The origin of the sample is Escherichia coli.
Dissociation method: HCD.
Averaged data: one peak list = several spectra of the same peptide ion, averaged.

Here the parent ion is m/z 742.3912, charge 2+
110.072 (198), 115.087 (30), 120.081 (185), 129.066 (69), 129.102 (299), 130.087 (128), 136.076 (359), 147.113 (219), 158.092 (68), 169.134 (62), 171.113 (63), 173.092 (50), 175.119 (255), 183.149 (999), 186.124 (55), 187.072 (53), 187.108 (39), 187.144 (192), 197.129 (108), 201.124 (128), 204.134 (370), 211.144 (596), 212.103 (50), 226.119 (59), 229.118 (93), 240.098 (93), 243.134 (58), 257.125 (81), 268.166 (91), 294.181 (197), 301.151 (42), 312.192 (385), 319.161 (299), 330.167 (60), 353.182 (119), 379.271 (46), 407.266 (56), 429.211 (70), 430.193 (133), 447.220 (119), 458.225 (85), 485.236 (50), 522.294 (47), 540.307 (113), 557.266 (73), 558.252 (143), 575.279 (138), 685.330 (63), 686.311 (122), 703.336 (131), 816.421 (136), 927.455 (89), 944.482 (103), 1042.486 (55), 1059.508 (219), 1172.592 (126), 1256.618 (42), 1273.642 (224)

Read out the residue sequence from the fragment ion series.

For the precursor at m/z 742.3912 in charge state 2+, the neutral mass is 1482.768 Da.

The y ions, taken from the C-terminus, build up from water plus a proton (19.018):
y1 147.113: +128.095 = K
y2 204.134: +57.021 = G
y3 319.161: +115.027 = tentatively D
y4 447.220: +128.059 = Q
y5 575.279: +128.059 = Q
y6 703.336: +128.057 = Q
y7 816.421: +113.085 = L/I
y8 944.482: +128.061 = Q
y9 1059.508: +115.026 = D
y10 1172.592: +113.084 = L/I
y11 1273.642: +101.050 = T
Last y ion to whole peptide (MH+): 210.13 = maybe L/I + P; order not shown

From the N-terminus, the b series, with one proton (1.007) as its origin:
b2 211.144: +210.137 = maybe L/I + P; order not shown
b3 312.192: +101.048 = T
b5 540.307: +228.115 = maybe D + L/I, or E + V; order not shown

Putting the steps together: [gap 210.137]TLDQLQQQ[gap 115.027]GK. This is not a full sequence. Read L as L or I.

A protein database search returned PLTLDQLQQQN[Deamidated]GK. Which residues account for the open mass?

210.137 = PL (calculated 210.137)
115.027 = N[Deamidated] (calculated 115.027)
Its calculated mass is 1482.768 Da, and the precursor gives 1482.768.

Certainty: very strong
Fragment assignments:
183.149 a2
211.144 b2
312.192 b3
204.134 y2
129.102 y1-H2O
319.161 y3
1273.642 y11
1059.508 y9
147.113 y1
294.181 b3-H2O
558.252 y5-NH3
575.279 y5
816.421 y7
430.193 y4-NH3
703.336 y6
201.124 int. LD-CO
130.087 y1-NH3
1172.592 y10
686.311 y6-NH3
447.220 y4
540.307 b5
944.482 y8
229.118 int. LD
927.455 y8-NH3
458.225 int. TLDQ
257.125 int. QQ
429.211 y4-H2O
330.167 int. TLD
407.266 b4-H2O
186.124 y2-H2O
1042.486 y9-NH3
485.236 int. DQLQ
522.294 b5-H2O
301.151 y3-H2O
1256.618 y11-NH3
187.108 y2-NH3